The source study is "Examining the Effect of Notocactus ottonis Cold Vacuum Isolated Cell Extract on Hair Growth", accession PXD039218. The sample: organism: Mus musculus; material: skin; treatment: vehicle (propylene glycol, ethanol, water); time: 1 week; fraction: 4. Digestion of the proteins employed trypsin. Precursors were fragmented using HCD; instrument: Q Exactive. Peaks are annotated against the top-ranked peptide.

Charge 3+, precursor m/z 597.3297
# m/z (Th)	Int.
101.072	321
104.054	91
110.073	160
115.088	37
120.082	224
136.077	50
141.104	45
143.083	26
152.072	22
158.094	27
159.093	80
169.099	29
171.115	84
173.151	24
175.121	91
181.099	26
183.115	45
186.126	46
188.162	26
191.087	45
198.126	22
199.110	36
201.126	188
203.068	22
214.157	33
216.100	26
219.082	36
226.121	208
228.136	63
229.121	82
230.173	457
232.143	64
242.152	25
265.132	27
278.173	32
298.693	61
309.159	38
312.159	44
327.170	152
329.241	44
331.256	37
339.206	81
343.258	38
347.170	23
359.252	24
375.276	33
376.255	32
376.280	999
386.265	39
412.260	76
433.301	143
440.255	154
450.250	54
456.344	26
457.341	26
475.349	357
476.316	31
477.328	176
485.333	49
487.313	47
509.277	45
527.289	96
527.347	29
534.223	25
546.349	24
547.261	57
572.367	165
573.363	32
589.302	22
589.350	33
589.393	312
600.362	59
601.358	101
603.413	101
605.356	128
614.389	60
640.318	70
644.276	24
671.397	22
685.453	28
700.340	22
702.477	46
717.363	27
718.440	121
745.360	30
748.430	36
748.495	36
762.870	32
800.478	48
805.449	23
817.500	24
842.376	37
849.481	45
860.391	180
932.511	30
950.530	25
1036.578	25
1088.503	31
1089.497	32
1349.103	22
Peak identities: 376.28 y1 +K[TMT6plex], 475.35 y2 +V, 589.39 y3 +N, 702.48 y4 +L, 817.50 y5 +D, 199.11 b2 +TP, 327.17 b3 +Q, 440.26 b4 +I, 527.29 b5 +S, 745.36 b7 +MS, 860.39 b8 +D, 1088.50 b10 +ID, 359.25 y1-NH3, 457.34 y2-H2O, 572.37 y3-NH3, 685.45 y4-NH3, 800.48 y5-NH3, 181.10 b2-H2O, 309.16 b3-H2O, 509.28 b5-H2O, 640.32 b6-H2O, 842.38 b8-H2O, 171.12 a2, 412.26 a4, 717.36 a7, 339.21 internal-PQI, 101.07 imm. Q, 104.05 imm. M, 230.17 intact tag, 1089.50 b10 M+1
Candidates:
1) TPQISMSDIDLNVK[TMT6plex] (very high)
Formula: C74[13C]4H133N18[15N]O26S | Calculated monoisotopic mass: 1788.9494 Da | Share of listed intensity explained: 52% | Cleavages seen: 11 of 13 | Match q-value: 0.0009 | Protein: AHNAK nucleoprotein (Ahnak, E9Q616) | Measured neutral mass: 1788.967 Da | Residues whose order the peaks leave open: T1-P2, M6-S7